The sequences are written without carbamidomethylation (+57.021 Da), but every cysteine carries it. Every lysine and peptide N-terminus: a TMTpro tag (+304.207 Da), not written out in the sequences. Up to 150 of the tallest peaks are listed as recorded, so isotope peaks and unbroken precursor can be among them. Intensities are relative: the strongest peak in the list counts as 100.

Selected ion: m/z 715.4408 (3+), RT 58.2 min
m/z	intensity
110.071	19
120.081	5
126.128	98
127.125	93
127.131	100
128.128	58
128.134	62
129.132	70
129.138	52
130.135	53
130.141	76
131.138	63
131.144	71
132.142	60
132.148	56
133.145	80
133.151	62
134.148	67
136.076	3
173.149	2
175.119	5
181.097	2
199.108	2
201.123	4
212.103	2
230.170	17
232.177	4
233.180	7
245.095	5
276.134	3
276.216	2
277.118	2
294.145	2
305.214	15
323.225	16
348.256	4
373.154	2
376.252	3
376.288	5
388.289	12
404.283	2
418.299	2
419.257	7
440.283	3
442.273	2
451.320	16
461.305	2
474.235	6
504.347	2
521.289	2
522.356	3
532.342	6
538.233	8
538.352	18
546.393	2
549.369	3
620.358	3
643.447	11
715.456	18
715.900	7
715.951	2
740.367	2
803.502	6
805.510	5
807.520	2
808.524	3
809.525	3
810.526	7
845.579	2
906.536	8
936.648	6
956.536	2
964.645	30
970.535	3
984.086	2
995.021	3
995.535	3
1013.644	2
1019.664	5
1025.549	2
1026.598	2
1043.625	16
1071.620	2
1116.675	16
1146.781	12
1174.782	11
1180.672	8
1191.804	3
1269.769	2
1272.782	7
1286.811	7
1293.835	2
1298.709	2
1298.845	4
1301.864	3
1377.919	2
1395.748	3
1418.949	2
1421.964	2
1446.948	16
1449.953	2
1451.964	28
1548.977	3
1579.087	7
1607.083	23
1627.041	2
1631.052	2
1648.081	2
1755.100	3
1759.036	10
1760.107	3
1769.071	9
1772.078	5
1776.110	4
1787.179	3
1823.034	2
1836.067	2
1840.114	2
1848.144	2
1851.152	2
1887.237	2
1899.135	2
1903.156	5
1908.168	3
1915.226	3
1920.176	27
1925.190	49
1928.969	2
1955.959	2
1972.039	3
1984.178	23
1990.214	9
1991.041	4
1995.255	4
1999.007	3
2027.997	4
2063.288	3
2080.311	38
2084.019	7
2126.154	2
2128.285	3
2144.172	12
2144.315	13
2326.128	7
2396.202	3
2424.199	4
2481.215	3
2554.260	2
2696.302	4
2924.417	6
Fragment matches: y2 +QF (294.145), y4 +PM(ox) (538.233), y5 +K (970.535), y7 +PI (1180.672), b1 +N (419.257), b2 +L (532.342), b3 +K (964.645), b5 +PI (1174.782), b6 +K (1607.083), y2-H2O (276.134), y2-NH3 (277.118), y4-CH4SO (474.235), y5-CH4SO (906.536), y7-CH4SO (1116.675), y8-CH4SO (1548.977), b8-CH4SO (1787.179), b9-CH4SO (1915.226), a2 (504.347), a3 (936.648), a5 (1146.781), a6 (1579.087), prec (2144.315), imm. F (120.081), whole tag (305.214), reporter (126.128), reporter (127.125), reporter (127.131), reporter (128.128), reporter (128.134), reporter (129.132), reporter (129.138), reporter (130.135), reporter (130.141), reporter (131.138), reporter (131.144), reporter (132.142), reporter (132.148), reporter (133.145), reporter (133.151), reporter (134.148)
Hits:
  NLKPIKPM(ox)QF - 95%
  NLKPIKP(ox)MQF - 5%
Same sequence; the site is what is uncertain.
Modifications: oxidation on M8
Calculated monoisotopic mass: 2143.3009 Da
Matched intensity: 67%
From protein: Phosphoglycerate mutase 1 (Pgam1, P25113)
Protein positions: 223-232
Specificity: one end was not made by the enzyme
Order not fixed by the main ion series: P4-I5, P7-M8, Q9-F10

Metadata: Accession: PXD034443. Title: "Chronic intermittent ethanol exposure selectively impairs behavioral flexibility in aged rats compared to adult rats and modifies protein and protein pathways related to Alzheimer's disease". The sample was sourced from Rattus norvegicus. Peptides were generated by digestion with trypsin. Measured on Q Exactive HF.